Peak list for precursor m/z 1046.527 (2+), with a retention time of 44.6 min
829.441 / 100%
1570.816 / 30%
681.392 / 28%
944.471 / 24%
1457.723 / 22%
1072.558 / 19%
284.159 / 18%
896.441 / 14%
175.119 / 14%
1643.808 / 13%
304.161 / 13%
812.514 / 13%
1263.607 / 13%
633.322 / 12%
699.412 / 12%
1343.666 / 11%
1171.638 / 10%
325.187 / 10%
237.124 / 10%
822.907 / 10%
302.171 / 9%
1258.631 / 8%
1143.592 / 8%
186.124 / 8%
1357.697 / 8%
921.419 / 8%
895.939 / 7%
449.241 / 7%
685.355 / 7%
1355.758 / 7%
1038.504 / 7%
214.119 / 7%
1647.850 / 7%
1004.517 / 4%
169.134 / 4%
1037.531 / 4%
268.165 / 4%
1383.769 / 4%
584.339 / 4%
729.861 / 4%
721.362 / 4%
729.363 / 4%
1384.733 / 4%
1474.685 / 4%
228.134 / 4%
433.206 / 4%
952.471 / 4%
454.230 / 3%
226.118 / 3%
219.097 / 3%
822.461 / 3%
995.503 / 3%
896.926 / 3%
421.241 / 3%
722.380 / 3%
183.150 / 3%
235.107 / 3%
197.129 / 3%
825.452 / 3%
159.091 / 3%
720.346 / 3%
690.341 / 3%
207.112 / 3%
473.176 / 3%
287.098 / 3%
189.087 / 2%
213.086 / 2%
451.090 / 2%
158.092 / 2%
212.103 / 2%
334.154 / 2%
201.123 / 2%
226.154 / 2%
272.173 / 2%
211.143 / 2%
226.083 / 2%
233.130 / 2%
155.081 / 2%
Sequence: TSIFWND(+57.02)VKDPVSIEER, probability 90%
Mods: carbamidomethylation on D7
Molecular formula: C93H142N24O31
Monoisotopic mass: 2091.0273 Da
Cleavages seen: 13 of 16
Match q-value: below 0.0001
Protein's organism: Homo sapiens
Stretches of unproven order: T1-S2, P11-V12, S13-I14
Assignments: 158.092 (y1-NH3); 159.091 (imm(W)); 169.134 (int. PV-CO); 175.119 (y1); 189.087 (b2); 197.129 (int. PV); 201.123 (int. SI); 213.086 (int. DP); 284.159 (b3-H2O); 287.098 (int. ND(+57.02)); 302.171 (b3); 304.161 (y2); 334.154 (int. FW); 433.206 (y3); 449.241 (b4); 473.176 (int. WND(+57.02)); 633.322 (y5); 721.362 (b12-H2O²⁺); 729.363 (y12²⁺); 729.861 (y12²⁺ iso1); 829.441 (y7); 895.939 (y14²⁺); 896.441 (y14²⁺ iso1); 921.419 (b7); 944.471 (y8); 952.471 (y15²⁺); 1037.531 (precursor-H2O²⁺); 1072.558 (y9); 1171.638 (y10); 1263.607 (b10); 1343.666 (y11); 1457.723 (y12); 1643.808 (y13)

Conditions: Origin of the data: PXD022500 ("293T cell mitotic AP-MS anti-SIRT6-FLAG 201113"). Taxonomy: Homo sapiens. Conditions of this sample: strain: HEK293T; material: cells; treatment: paclitaxel (mitotic arrest); time: mitosis; medium: DMEM with 10% fetal bovine serum; extract: anti-FLAG immunoprecipitation, in-gel digest. The proteins had been digested by trypsin. Peptides were fragmented with HCD and the spectra were recorded on Q Exactive HF.